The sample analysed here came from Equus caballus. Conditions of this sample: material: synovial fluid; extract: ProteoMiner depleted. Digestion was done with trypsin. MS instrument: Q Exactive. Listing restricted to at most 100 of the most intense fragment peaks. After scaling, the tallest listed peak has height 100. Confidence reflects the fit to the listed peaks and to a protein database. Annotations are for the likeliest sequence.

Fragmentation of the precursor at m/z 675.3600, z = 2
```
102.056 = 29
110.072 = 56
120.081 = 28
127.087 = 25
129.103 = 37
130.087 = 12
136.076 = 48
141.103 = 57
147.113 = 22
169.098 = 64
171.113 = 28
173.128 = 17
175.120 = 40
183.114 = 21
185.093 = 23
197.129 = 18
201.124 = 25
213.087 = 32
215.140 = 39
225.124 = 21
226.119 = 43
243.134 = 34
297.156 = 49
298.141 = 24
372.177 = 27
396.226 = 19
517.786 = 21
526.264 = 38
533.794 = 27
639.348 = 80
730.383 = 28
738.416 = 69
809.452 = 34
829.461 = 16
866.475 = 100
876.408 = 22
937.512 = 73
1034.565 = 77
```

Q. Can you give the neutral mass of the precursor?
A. 1348.705 Da, calculated as (m/z − 1.00728) × 2.

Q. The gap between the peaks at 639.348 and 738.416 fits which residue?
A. The observed gap, 99.068, agrees with the residue mass of valine (V), 99.068.

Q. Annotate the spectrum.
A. {"175.120": "y1", "526.264": "y4", "639.348": "y5", "738.416": "y6", "809.452": "y7", "866.475": "y8", "937.512": "y9", "1034.565": "y10", "517.786": "y10++", "201.124": "b2", "396.226": "y7-H2O++", "183.114": "b2-H2O", "298.141": "b3-H2O", "173.128": "a2", "141.103": "int. PA-CO", "169.098": "int. PA", "171.113": "int. AV", "185.093": "int. DP-CO", "213.087": "int. DP", "226.119": "int. PAG", "297.156": "int. PAGA", "136.076": "immonium Y"}

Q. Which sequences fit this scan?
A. {"LSDPAGAVIYTSR": 0.99}

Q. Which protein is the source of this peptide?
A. Phosphoribosylformylglycinamidine synthase (PFAS, F7DW21), residues 586 to 598.